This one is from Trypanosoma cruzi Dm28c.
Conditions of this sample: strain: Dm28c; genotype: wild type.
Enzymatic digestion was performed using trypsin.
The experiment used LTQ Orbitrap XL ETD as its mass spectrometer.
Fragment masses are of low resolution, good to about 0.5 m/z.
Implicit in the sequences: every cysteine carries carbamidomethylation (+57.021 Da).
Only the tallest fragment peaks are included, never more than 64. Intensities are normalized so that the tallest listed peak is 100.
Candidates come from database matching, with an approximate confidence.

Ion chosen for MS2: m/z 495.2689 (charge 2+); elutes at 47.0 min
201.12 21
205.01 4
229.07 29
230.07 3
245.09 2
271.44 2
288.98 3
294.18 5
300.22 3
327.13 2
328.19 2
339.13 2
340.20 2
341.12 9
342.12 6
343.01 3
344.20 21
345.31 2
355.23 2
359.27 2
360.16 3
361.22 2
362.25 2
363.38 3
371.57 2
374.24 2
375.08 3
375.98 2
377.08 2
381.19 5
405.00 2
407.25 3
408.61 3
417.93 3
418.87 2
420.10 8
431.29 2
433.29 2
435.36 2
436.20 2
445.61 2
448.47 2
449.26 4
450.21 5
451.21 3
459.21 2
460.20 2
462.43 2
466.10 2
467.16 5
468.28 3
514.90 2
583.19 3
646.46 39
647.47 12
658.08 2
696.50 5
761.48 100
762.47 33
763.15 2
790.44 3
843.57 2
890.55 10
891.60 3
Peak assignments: 294.18 (y2), 407.25 (y3), 646.46 (y6), 761.48 (y7), 890.55 (y8), 229.07 (b2), 344.20 (b3), 696.50 (b7), 201.12 (a2), 647.47 (y6 M+1), 762.47 (y7 M+1), 891.60 (y8 M+1)
Sequence: VEDPAALFK
Conf.: 99%
Elemental formula: C46H72N10O14
Theoretical neutral mass: 988.5229 Da
Mass error: +0.3 ppm
Intensity explained: 66%
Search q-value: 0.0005
Observed mass: 988.523 Da
Stretches of unproven order: P4-A6, F8-K9